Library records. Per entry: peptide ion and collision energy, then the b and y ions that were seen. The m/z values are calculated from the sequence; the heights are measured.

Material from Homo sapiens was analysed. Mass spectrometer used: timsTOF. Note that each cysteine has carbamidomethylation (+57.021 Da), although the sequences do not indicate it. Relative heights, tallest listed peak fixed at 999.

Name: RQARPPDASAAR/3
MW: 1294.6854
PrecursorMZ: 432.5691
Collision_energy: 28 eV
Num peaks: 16
256.6562 849 b4++
356.2041 200 b3+
392.7010 859 y8++
404.2252 535 y4+
411.2225 564 b7++
475.2623 350 y5+
490.2570 275 b9++
512.3052 200 b4+
525.7756 689 b10++
561.2941 639 b11++
570.2994 999 y11++
590.2892 400 y6+
687.3420 385 y7+
784.3948 305 y8+
821.4377 195 b7+
979.5068 395 b9+

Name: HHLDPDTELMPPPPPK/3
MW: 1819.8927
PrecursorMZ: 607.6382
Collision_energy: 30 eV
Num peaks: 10
316.6920 985 y6++
438.2711 357 y4+
473.2067 878 b8++
503.2361 535 b4+
535.3239 228 y5+
632.3766 835 y6+
715.3158 264 b6+
876.5012 385 y8+
945.4061 606 b8+
1058.4901 999 b9+

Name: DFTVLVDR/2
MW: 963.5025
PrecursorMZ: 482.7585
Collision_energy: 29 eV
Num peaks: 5
263.1026 589 b2+
364.1503 547 b3+
502.2984 214 y4+
601.3668 999 y5+
702.4145 422 y6+

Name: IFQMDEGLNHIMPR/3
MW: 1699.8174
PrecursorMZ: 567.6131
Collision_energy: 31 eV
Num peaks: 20
272.1717 407 y2+
384.2027 542 y6++
389.2183 512 b3+
403.2122 683 y3+
440.7447 582 y7++
469.2555 889 y8++
516.2963 251 y4+
533.7767 206 y9++
591.2902 141 y10++
653.3552 718 y5+
656.8105 999 y11++
720.8398 452 y12++
767.3981 326 y6+
794.3740 206 y13++
880.4822 251 y7+
937.5037 201 y8+
1066.5463 301 y9+
1181.5731 186 y10+
1185.5358 301 b10+
1312.6136 346 y11+

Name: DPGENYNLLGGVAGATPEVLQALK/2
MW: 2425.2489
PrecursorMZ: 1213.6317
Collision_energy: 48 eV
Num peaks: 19
331.2340 999 y3+
459.2926 852 y4+
513.1940 339 b5+
572.3766 843 y5+
671.4451 458 y6+
676.2573 513 b6+
790.3002 330 b7+
897.5404 477 y8+
903.3843 440 b8+
998.5881 403 y9+
1016.4683 458 b9+
1069.6252 440 y10+
1073.4899 358 b10+
1126.6466 678 y11+
1130.5112 513 b11+
1197.6837 861 y12+
1229.5797 321 b12+
1300.6168 724 b13+
1410.7952 321 y15+

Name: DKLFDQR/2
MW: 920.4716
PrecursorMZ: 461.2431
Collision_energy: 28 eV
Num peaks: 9
244.1292 256 b2+
303.1775 989 y2+
357.2133 607 b3+
418.2045 642 y3+
504.2816 472 b4+
565.2729 999 y4+
619.3086 181 b5+
678.3569 482 y5+
806.4519 261 y6+

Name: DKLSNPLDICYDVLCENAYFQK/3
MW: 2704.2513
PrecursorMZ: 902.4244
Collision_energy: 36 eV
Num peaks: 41
422.2398 736 y3+
442.2296 857 b8++
444.2453 342 b4+
530.2319 284 y8++
558.2882 305 b5+
578.7870 258 b10++
585.3031 315 y4+
586.7739 447 y9++
636.3081 305 y10++
655.3409 442 b6+
656.3402 363 y5+
660.3187 904 b11++
693.8215 426 y11++
717.8321 541 b12++
767.3663 541 b13++
768.4250 426 b7+
770.3832 999 y6+
823.9084 426 b14++
855.3685 421 y13++
883.4520 436 b8+
899.4258 442 y7+
911.9106 442 y14++
969.4241 305 y15++
996.5360 315 b9+
1025.4664 231 b17++
1025.9661 394 y16++
1059.4564 394 y8+
1060.9850 147 b18++
1142.5166 489 b19++
1156.5667 515 b10+
1172.5405 683 y9+
1216.0509 284 b20++
1231.5720 384 y20++
1271.6089 273 y10+
1280.0802 184 b21++
1295.6195 558 y21++
1319.6300 431 b11+
1434.6570 452 b12+
1533.7253 158 b13+
1549.6992 195 y12+
1646.8094 326 b14+

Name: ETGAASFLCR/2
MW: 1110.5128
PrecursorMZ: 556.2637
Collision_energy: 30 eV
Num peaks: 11
288.1190 425 b3+
335.1496 404 y2+
430.1932 159 b5+
448.2337 370 y3+
595.3021 280 y4+
664.2937 159 b7+
682.3341 999 y5+
753.3712 881 y6+
777.3777 176 b8+
824.4083 162 y7+
881.4298 536 y8+

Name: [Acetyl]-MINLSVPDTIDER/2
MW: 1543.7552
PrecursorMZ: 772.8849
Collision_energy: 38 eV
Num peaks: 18
287.1424 232 b2+
304.1616 154 y2+
401.1853 532 b3+
419.1885 166 y3+
514.2694 242 b4+
532.2725 132 y4+
601.3014 185 b5+
633.3203 183 y5+
700.3698 63 b6+
748.3472 72 y6+
845.4000 999 y7+
944.4683 124 y8+
1013.4972 93 b9+
1031.5004 296 y9+
1144.5845 108 y10+
1241.6083 43 b11+
1258.6273 91 y11+
1371.7114 55 y12+

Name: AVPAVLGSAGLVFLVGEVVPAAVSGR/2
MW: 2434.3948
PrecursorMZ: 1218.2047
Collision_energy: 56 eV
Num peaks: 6
319.1725 788 y3+
657.3679 268 y7+
756.4363 999 y8+
766.4457 560 b9+
1035.6198 861 b12+
1041.5687 528 y11+

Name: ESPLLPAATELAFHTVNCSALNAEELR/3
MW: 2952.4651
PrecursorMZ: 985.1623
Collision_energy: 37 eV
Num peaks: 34
417.2456 181 y3+
427.2187 798 b4+
540.3028 999 b5+
546.2882 89 y4+
617.3253 158 y5+
637.3555 84 b6+
638.8011 344 y11++
688.3354 153 y12++
708.3926 209 b7+
731.3682 153 y6+
779.4298 89 b8+
789.9117 265 b15++
807.3887 196 y14++
839.4460 168 b16++
844.4523 112 y7+
880.4775 224 b9+
915.4894 168 y8+
916.4414 168 y16++
1002.5214 168 y9+
1037.5048 206 y18++
1055.5173 117 b20++
1088.0286 204 y19++
1123.5471 117 y20++
1159.0657 97 y21++
1162.5521 117 y10+
1193.6412 161 b12+
1207.5920 798 y22++
1264.1342 212 y23++
1276.5950 97 y11+
1320.6761 214 y24++
1369.2025 143 y25++
1476.7111 130 y13+
1613.7700 89 y14+
1677.8846 84 b16+

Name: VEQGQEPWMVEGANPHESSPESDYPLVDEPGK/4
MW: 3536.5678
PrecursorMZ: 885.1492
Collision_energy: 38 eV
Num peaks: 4
229.1183 910 b2+
545.2566 790 y5+
954.4316 388 b8+
1184.5405 999 b10+

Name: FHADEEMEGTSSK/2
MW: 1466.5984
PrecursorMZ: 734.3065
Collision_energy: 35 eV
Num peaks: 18
285.1346 999 b2+
321.1768 848 y3+
356.1717 430 b3+
471.1987 419 b4+
479.2460 586 y5+
600.2413 357 b5+
608.2886 486 y6+
729.2839 391 b6+
739.3291 296 y7+
860.3243 285 b7+
868.3717 413 y8+
989.3669 218 b8+
997.4142 312 y9+
1046.3884 391 b9+
1112.4412 430 y10+
1147.4360 257 b10+
1183.4783 441 y11+
1234.4681 279 b11+

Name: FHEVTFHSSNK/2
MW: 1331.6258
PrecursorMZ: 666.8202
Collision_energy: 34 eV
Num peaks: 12
261.1557 554 y2+
414.1772 780 b3+
435.2198 749 y4+
572.2787 999 y5+
614.2933 445 b5+
719.3471 765 y6+
761.3617 476 b6+
820.3948 429 y7+
919.4632 406 y8+
985.4526 718 b8+
1048.5059 359 y9+
1185.5647 632 y10+